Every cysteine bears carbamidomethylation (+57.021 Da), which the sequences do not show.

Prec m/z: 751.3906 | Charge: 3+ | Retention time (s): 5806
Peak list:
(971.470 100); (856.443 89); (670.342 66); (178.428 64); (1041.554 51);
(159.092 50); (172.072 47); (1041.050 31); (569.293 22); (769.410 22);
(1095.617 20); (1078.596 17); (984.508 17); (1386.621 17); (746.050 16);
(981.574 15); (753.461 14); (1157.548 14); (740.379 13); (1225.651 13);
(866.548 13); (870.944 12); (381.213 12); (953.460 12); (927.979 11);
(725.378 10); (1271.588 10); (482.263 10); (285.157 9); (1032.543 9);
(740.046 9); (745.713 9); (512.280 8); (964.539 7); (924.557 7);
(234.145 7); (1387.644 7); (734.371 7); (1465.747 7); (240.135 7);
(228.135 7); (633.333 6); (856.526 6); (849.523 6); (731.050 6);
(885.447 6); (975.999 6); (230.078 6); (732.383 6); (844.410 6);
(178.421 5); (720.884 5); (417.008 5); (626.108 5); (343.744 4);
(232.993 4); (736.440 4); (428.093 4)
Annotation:
234.145: y2
381.213: y3
482.263: y4
569.293: y5
670.342: y6
769.410: y7
856.443: y8
971.470: y9
1157.548: y10
1271.588: y11
1386.621: y12
870.944: y15(2+)
984.508: y17(2+)
1041.050: y18(2+)
172.072: b1
285.157: b2
512.280: b4
753.461: b6
866.548: b7
981.574: b8
1095.617: b9
953.460: y9-18
975.999: y17-17(2+)
1032.543: y18-17(2+)
736.440: b6-17
849.523: b7-17
964.539: b8-17
1078.596: b9-17
1465.747: b12-18
745.713: precursor-17(3+)
228.135: internal LN
230.078: internal DN
159.092: W immonium
746.050: precursor-17(3+) 13C
1041.554: y18(2+) 13C
Proposed peptide: (+43.01)-QLNLKLLDNWDSVTSTFSK
Certainty: 90%
Elemental formula: C100H158N26O33; Calculated monoisotopic mass: 2251.1485 Da; Share of listed intensity explained: 78%; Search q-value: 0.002; Species: Homo sapiens; Residues the ladder does not order: N3-L4, K5-L6, S18-K19

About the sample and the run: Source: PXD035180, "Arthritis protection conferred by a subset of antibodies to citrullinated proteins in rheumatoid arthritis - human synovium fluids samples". Material from Homo sapiens was analysed. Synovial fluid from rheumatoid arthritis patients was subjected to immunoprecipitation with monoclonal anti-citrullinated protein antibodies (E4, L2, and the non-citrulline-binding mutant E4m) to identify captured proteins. Experimental condition: material: synovial fluid, immunoprecipitated; clinical group: rheumatoid arthritis. Proteins were proteolysed with trypsin. Mass spectrometer Orbitrap Fusion Lumos, fragmentation HCD.